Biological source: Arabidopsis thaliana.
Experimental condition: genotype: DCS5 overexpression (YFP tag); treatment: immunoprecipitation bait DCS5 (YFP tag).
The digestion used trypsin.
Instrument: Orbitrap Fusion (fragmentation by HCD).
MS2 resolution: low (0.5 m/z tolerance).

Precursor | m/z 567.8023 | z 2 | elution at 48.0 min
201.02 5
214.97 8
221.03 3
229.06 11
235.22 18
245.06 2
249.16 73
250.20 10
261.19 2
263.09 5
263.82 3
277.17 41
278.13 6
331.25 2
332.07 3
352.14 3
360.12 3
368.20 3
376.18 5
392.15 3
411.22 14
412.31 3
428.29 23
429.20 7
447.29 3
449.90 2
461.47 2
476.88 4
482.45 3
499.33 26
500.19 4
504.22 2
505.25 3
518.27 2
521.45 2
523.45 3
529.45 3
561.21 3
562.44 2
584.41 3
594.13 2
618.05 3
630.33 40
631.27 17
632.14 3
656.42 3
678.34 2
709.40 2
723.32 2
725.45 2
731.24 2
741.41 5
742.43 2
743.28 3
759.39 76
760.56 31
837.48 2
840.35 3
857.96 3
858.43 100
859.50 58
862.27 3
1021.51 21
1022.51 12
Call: IYVEMAPGVR, probability 99%
Molecular formula: C51H83N13O14S
Share of listed intensity explained: 78%
Cleavages seen: 7 of 9
Precursor neutral mass: 1133.590 Da
Peptide ends: one end was not made by the enzyme
Order not shown by the fragments: G8-R10
Assigned peaks: a(2) 249.16, b(2) 277.17, y(3) 331.25, b(3) 376.18, y(4)-17 411.22, y(4)-17+i 412.31, y(4) 428.29, y(4)+i 429.20, y(5) 499.33, y(5)+i 500.19, b(4) 505.25, y(6) 630.33, y(6)+i 631.27, y(7)-18 741.41, y(7) 759.39, y(7)+i 760.56, y(8)-18 840.35, y(8) 858.43, y(8)+i 859.50, y(9) 1021.51, y(9)+i 1022.51